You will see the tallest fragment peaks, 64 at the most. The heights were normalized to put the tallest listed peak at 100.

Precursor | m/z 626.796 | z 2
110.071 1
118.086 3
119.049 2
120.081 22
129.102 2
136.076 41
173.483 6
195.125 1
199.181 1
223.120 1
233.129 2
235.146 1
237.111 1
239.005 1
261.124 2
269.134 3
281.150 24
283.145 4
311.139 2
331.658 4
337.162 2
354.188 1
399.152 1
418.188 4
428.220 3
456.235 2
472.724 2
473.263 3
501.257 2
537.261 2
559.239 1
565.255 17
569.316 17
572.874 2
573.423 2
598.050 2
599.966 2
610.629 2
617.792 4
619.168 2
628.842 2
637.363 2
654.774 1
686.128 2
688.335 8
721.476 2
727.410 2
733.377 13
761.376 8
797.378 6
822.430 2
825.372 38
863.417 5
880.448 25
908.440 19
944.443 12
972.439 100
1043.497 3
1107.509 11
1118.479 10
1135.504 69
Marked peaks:
ion	m/z
y(1)	118.09
y(2)	281.15
y(3)	428.22
y(5)	688.34
b(3)	418.19
b(4)	565.26
b(5) 2+	331.66
b(6)	825.37
b(7)	972.44
b(8)	1135.50
b(3)-CH4SO	354.19
b(4)-CH4SO	501.26
b(6)-CH4SO	761.38
b(7)-CH4SO	908.44
b(8)-NH3	1118.48
a(4)	537.26
a(6)	797.38
a(7)	944.44
a(8)	1107.51
precursor-H2O 2+	617.79
internal PY-CO	233.13
internal PY	261.12
internal YF-CO	283.15
internal YF	311.14
Imm-F	120.08
Imm-Y	136.08
Call: RM(+15.99)NFPYFYV (99%)
Modified residues: oxidation on M2; Elemental formula: C61H81N13O14S; Calculated mass: 1251.5747 Da; Explained intensity: 78%; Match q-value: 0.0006; Protein match: Small integral membrane protein 10-like protein 1 (SMIM10L1, P0DMW3); Location: 46-54; Stretches of unproven order: R1-N3

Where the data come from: Sample: Homo sapiens. Digestion: none; peptides measured without protease treatment. The instrument in this experiment was Orbitrap Fusion.